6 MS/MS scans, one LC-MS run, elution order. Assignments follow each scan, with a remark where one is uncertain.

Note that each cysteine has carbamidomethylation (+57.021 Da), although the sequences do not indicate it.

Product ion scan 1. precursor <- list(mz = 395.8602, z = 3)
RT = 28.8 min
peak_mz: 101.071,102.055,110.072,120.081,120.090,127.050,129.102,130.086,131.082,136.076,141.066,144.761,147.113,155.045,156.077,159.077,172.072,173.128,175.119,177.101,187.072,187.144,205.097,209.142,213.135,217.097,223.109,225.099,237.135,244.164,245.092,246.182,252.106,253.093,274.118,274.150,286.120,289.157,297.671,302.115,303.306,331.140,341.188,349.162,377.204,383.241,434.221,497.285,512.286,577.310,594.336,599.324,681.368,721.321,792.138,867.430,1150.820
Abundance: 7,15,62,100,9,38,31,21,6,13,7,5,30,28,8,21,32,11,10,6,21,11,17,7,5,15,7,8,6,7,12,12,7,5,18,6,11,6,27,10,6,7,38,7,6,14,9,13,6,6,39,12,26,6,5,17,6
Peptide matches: {"GNFGESPNHVK": "99%"}
Peak labels: 102.055 (E immonium); 110.072 (H immonium); 120.081 (F immonium); 129.102 (y1-H2O+); 130.086 (y1-NH3+); 147.113 (y1+); 155.045 (b2-NH3+); 159.077 (int GE-CO); 172.072 (b2+); 177.101 (int FG-CO); 187.072 (int GE); 205.097 (int FG); 237.135 (int HV); 246.182 (y2+); 289.157 (y5-NH3++); 297.671 (y5++); 302.115 (b3-NH3+); 341.188 (y6++); 349.162 (int PNH); 383.241 (y3+); 434.221 (y8++); 497.285 (y4+); 577.310 (y5-NH3+); 594.336 (y5+); 681.368 (y6+); 867.430 (y8+)

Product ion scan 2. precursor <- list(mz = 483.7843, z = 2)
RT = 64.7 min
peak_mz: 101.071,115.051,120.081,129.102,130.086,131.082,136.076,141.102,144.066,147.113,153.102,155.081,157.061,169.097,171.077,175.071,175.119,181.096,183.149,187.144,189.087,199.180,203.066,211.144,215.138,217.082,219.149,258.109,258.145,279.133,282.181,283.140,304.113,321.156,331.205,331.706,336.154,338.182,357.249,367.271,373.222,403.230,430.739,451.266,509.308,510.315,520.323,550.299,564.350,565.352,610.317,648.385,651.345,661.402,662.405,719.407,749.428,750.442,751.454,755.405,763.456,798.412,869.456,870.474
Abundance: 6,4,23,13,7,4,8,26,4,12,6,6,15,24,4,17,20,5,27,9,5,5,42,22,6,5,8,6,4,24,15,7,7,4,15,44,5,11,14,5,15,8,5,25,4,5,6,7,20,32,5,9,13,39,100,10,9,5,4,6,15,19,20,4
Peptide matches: {"PGQVIDPLK": "35%"}
Peak labels: 101.071 (Q immonium); 129.102 (y1-H2O+); 130.086 (y1-NH3+); 147.113 (y1+); 155.081 (b2+); 283.140 (b3+); 357.249 (y3+); 610.317 (b6+)

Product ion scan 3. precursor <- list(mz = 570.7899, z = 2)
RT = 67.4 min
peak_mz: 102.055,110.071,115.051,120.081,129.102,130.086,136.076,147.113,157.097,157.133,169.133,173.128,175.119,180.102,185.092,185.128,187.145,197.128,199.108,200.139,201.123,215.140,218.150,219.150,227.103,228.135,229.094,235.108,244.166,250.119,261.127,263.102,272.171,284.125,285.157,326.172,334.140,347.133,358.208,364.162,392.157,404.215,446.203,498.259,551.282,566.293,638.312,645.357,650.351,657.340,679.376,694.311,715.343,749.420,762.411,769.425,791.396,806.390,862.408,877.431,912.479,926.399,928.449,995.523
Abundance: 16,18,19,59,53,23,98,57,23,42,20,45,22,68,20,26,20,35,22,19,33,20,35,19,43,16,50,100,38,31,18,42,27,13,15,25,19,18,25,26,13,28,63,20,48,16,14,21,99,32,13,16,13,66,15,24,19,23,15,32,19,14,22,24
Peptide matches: {"GGNYVVFGEAK": "99%"}
Peak labels: 102.055 (E immonium); 115.051 (b2+); 120.081 (F immonium); 129.102 (y1-H2O+); 130.086 (y1-NH3+); 136.076 (Y immonium); 147.113 (y1+); 200.139 (y2-H2O+); 201.123 (y2-NH3+); 218.150 (y2+); 229.094 (b3+); 334.140 (int FGE); 364.162 (a4+); 392.157 (b4+); 404.215 (y4+); 551.282 (y5+); 650.351 (y6+); 749.420 (y7+); 912.479 (y8+)

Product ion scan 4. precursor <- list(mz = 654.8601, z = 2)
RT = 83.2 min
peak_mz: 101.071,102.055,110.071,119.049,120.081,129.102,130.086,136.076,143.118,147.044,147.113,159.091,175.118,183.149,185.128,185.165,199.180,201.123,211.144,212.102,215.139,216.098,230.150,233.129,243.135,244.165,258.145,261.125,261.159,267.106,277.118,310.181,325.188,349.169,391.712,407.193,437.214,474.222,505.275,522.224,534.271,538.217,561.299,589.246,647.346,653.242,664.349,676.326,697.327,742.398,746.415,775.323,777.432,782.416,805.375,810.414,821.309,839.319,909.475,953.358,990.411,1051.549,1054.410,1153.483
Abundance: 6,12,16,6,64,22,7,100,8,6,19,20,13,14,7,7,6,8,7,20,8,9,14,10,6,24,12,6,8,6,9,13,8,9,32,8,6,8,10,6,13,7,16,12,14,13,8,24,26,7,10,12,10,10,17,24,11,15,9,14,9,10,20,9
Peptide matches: {"PNLELDQVGVPK": "85%"}
Peak labels: 101.071 (Q immonium); 102.055 (E immonium); 129.102 (y1-H2O+); 130.086 (y1-NH3+); 147.113 (y1+); 212.102 (b2+); 244.165 (y2+); 325.188 (b3+); 742.398 (y7+); 810.414 (b7+); 909.475 (b8+)

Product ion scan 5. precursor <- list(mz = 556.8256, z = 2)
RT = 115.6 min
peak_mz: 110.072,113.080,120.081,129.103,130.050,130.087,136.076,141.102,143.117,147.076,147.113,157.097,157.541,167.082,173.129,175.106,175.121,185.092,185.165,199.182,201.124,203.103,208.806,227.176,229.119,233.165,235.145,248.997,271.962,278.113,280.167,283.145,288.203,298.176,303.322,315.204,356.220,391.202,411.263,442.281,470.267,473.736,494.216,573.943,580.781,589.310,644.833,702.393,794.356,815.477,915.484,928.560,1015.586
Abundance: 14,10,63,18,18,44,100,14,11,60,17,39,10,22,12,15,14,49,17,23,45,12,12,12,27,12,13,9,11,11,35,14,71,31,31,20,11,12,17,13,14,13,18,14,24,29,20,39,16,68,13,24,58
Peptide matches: {"PSILIWDLR": "99%"}
Peak labels: 157.097 (a2+); 167.082 (b2-H2O+); 175.121 (y1+); 185.092 (b2+); 280.167 (b3-H2O+); 288.203 (y2+); 298.176 (b3+); 411.263 (b4+); 589.310 (y4+); 702.393 (y5+); 815.477 (y6+); 928.560 (y7+); 1015.586 (y8+)

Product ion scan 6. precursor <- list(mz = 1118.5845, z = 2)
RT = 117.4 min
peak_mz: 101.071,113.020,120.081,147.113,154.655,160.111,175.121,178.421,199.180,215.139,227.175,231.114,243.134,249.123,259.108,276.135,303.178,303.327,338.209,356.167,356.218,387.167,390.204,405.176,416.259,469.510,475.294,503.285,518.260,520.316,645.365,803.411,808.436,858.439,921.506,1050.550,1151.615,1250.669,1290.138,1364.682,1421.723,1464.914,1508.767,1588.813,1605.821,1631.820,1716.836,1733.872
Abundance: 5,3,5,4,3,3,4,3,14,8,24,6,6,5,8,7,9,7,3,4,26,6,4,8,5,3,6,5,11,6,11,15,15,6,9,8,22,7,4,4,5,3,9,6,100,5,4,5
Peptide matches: {"LLEFQPSGNVTELYGTAIGAR": "99%"}
Peak labels: 101.071 (Q immonium); 120.081 (F immonium); 175.121 (y1+); 199.180 (a2+); 215.139 (int LE-CO); 227.175 (b2+); 243.134 (int LE); 276.135 (int FQ); 303.178 (y3+); 338.209 (b3-H2O+); 356.218 (b3+); 387.167 (int EFQ-H2O); 390.204 (int LEF); 405.176 (int EFQ); 416.259 (y4+); 475.294 (a4+); 503.285 (b4+); 518.260 (int LEFQ); 645.365 (y7+); 803.411 (y16++); 808.436 (y8+); 858.439 (y17-H2O++); 921.506 (y9+); 1050.550 (y10+); 1151.615 (y11+); 1250.669 (y12+); 1421.723 (y14+); 1508.767 (y15+); 1588.813 (y16-NH3+); 1605.821 (y16+); 1631.820 (b15-NH3+); 1716.836 (y17-NH3+); 1733.872 (y17+)

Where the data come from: The proteins had been digested by trypsin. Fragmentation | HCD.